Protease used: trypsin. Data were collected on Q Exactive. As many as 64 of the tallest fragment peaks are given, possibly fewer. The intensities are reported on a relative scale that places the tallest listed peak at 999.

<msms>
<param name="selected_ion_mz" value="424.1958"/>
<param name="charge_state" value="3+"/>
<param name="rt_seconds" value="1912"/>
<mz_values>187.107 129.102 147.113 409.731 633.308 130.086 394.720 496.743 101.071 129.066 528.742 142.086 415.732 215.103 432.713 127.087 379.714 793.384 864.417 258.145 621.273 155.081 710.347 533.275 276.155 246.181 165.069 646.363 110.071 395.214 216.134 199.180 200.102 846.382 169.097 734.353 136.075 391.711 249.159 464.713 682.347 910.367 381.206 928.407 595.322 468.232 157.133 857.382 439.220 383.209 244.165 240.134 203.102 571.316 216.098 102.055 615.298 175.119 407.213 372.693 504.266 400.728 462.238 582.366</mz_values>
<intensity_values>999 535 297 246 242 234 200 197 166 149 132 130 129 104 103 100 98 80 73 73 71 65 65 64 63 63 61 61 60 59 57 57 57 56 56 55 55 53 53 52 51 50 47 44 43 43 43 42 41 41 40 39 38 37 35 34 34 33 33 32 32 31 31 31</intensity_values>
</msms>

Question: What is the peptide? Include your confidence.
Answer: DVGAAM[Oxidation]DRYEK
P(correct): 99%
Could also be: n/a

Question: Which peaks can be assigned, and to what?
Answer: imm. E = 102.06, y1-H2O = 129.10, y1-NH3 = 130.09, imm. Y = 136.08, y1 = 147.11, a2 = 187.11, int. GAA = 200.10, b2 = 215.10, y2-H2O = 258.15, y2 = 276.16, y7-CH4SO²⁺ = 432.71, y3 = 439.22, y7²⁺ = 464.71, y9-CH4SO²⁺ = 496.74, y9²⁺ = 528.74, y4 = 595.32, y5 = 710.35, y6-CH4SO = 793.38, y6 = 857.38, y7-CH4SO = 864.42

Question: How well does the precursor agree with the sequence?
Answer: With a calculated m/z of 424.1959, the error comes to -0.3 ppm.